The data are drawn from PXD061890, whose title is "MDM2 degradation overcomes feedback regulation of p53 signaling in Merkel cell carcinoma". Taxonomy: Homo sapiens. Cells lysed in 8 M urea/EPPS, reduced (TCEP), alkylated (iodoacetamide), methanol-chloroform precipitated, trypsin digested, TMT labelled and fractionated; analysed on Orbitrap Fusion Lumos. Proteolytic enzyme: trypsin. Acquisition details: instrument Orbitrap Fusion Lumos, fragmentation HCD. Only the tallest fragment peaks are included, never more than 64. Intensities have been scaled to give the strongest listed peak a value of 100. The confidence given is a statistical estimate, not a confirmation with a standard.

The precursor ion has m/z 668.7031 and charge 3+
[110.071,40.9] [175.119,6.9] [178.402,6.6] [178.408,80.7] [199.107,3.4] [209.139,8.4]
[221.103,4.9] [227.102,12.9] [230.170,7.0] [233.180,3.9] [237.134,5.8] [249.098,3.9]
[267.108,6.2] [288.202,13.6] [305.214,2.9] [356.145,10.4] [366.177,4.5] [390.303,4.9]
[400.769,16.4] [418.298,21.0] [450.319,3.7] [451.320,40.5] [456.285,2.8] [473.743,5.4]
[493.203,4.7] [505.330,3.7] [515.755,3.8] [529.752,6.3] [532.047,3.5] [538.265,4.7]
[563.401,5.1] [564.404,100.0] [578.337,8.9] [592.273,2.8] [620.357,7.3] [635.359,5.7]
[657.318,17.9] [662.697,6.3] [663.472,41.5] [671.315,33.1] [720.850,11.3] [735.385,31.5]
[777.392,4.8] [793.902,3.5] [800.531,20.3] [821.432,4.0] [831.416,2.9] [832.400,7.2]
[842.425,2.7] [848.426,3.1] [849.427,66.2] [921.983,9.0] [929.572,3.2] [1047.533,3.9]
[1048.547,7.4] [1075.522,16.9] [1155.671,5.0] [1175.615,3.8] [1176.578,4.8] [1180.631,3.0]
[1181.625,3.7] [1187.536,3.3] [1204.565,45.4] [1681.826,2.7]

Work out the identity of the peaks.
451.320: y1 +K[TMTpro] | 564.404: y2 +L | 663.472: y3 +V | 800.531: y4 +H | 400.769: y4^2 | 929.572: y5 +E | 1155.671: y7 +PE | 578.337: y7^2 | 635.359: y8^2 +N | 793.902: y11^2 +SN[Deamidated]D | 418.298: b1 +[TMTpro]-I | 505.330: b2 +S | 620.357: b3 +N[Deamidated] | 735.385: b4 +D | 849.427: b5 +N | 1075.522: b7 +PE | 1204.565: b8 +E | 671.315: b9^2 +H | 720.850: b10^2 +V | 777.392: b11^2 +L | 456.285: y5-H2O^2 | 831.416: b5-H2O | 832.400: b5-NH3 | 1187.536: b8-NH3 | 390.303: a1 | 821.432: a5 | 1047.533: a7 | 662.697: parent-H2O^3 | 199.107: int. PE-CO | 209.139: int. HV-CO | 227.102: int. PE | 237.134: int. HV | 249.098: int. EH-H2O | 267.108: int. EH | 356.145: int. PEE | 366.177: int. EHV | 493.203: int. PEEH | 592.273: int. PEEHV | 110.071: Imm-H | 305.214: tag ion

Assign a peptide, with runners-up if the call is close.
#1 [TMTpro]-ISN[Deamidated]DNPEEHVLK[TMTpro], firm, 99%

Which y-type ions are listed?
y1, y2, y3, y4, y5, y7, y8 and y11.

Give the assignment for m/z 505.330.
m/z 505.330 is identified as b2, representing the first 2 residues (IS), charge 1+.

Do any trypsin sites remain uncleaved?
The peptide contains none.